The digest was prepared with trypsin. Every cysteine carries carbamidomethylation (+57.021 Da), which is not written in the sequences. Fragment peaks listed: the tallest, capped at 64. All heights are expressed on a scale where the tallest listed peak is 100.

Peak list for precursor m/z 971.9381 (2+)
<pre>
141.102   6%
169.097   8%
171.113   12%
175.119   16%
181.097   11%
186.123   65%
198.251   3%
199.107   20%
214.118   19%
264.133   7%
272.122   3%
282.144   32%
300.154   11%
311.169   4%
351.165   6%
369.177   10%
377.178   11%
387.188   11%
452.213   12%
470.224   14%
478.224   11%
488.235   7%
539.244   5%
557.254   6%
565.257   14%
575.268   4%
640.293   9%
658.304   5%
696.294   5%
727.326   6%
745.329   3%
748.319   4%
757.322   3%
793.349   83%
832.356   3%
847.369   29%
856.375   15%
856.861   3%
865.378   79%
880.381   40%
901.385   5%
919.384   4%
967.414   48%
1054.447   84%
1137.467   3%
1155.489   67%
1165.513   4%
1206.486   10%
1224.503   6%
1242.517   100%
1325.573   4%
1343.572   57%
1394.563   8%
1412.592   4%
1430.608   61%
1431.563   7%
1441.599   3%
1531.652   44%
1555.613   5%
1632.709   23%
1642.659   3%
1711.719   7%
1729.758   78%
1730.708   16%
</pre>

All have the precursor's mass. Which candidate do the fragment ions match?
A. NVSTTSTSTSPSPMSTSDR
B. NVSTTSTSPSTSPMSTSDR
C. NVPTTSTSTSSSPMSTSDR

NVPTTSTSTSSSPMSTSDR, choice C.

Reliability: secure, 99%
Labelled peaks:
171.113  int PT-28
175.119  y1
181.097  int PT-18
186.123  a2
199.107  int PT
214.118  b2
272.122  int SSP
282.144  int PTT-18
300.154  int PTT
311.169  b3
377.178  y3
387.188  int PTTS
478.224  y4
488.235  int PTTST
565.257  y5
575.268  int PTTSTS
696.294  y6
757.322  y15-18^2+
793.349  y7
856.375  y17-18^2+
856.861  y17-17^2+
865.378  y17^2+
880.381  y8
967.414  y9
1054.447  y10
1155.489  y11
1224.503  y12-18
1242.517  y12
1325.573  y13-18
1343.572  y13
1412.592  y14-18
1430.608  y14
1531.652  y15
1632.709  y16
1729.758  y17